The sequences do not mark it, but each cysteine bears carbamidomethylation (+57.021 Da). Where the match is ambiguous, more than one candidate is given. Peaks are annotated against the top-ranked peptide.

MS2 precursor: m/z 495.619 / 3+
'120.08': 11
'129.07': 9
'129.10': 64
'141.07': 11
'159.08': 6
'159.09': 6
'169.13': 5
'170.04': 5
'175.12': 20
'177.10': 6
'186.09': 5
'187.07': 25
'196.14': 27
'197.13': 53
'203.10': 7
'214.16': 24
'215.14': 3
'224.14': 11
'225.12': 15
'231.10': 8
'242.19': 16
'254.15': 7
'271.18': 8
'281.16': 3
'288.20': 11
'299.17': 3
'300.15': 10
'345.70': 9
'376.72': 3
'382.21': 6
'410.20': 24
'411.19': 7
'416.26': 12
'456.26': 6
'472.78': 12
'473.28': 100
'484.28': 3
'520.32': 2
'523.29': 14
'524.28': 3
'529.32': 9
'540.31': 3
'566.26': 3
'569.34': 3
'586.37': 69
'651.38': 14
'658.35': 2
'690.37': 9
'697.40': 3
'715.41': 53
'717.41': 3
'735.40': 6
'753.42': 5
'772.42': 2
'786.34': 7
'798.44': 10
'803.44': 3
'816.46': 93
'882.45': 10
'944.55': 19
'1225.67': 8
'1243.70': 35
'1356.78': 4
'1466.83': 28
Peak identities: 175.12 y1 +R; 288.20 y2 +L; 416.26 y3 +Q; 473.28 y4 +G; 586.37 y5 +L; 715.41 y6 +E; 816.46 y7 +T; 944.55 y8 +K; 472.78 y8^2; 529.32 y9^2 +L; 1243.70 y11 +GE; 1356.78 y12 +L; 299.17 b3 +QLG; 456.26 y4-NH3; 569.34 y5-NH3; 697.40 y6-H2O; 798.44 y7-H2O; 520.32 y9-H2O^2; 224.14 b2-H2O; 225.12 b2-NH3; 281.16 b3-H2O; 410.20 b4-H2O; 411.19 b4-NH3; 523.29 b5-H2O; 524.28 b5-NH3; 651.38 b6-H2O; 753.42 b7-NH3; 376.72 b7-H2O^2; 882.45 b8-NH3; 214.16 a2; 271.18 a3; 159.08 internal-GE-CO; 186.09 internal-GQ; 187.07 internal-GE; 203.10 internal-TE-CO; 231.10 internal-TE; 242.19 internal-LK; 300.15 internal-LGE
Peptide call: QLGELKTELGQLR
Conf.: 99%
Monoisotopic mass: 1483.8358 Da
Bonds covered: 12 of 12
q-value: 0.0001
Stretches of unproven order: none

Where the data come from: Organism(s): Verticillium dahliae JR2. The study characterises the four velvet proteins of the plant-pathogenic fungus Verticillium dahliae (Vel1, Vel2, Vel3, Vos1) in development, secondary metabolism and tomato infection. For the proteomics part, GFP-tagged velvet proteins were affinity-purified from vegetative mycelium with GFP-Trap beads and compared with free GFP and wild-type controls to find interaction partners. Experimental condition: strain: JR2; material: mycelium; medium: potato dextrose medium; time: 72 h growth; extract: GFP-Trap affinity pull-down. Digested with trypsin. The instrument was Q Exactive HF. Where isotope peaks gave a fragment's charge, it was converted to its singly charged m/z.